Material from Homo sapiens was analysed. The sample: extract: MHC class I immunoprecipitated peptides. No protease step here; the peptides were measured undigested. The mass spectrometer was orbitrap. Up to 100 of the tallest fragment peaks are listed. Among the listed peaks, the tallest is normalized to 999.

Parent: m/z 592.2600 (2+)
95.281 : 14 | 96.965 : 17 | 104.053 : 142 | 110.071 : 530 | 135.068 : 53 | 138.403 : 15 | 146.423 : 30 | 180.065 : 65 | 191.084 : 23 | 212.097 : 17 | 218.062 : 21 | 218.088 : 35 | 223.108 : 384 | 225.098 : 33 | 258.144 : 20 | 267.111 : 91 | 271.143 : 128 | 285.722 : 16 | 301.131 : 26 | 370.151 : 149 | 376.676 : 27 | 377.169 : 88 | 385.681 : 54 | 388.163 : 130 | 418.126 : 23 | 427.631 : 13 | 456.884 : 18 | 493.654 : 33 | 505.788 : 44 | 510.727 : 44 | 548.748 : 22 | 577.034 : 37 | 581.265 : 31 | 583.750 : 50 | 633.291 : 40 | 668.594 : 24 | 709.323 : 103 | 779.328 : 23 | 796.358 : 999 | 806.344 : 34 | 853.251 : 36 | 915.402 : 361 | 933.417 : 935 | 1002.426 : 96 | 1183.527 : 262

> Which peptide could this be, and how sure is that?
SYHSQRENY
ID confidence: near certain, 99%

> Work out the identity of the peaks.
110.071 = immonium H; 223.108 = a2; 225.098 = int(HS); 301.131 = int(YH); 370.151 = b3-H2O; 388.163 = b3; 548.748 = y8(2+); 581.265 = y4; 583.750 = precursor-NH3(2+); 709.323 = y5; 779.328 = y6-NH3; 796.358 = y6; 915.402 = y7-H2O; 933.417 = y7; 1002.426 = b8

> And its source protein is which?
TATA-binding protein-associated factor 2N (TAF15, Q92804), residues 148 to 156.

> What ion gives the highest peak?
The signal at m/z 796.358 is annotated y6: the last 6 residues (SQRENY), charge 1+.

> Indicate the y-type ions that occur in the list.
y4, y5, y6, y7 and y8.

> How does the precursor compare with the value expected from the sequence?
The calculated value is m/z 592.2600, and the resulting error is 0.0 ppm.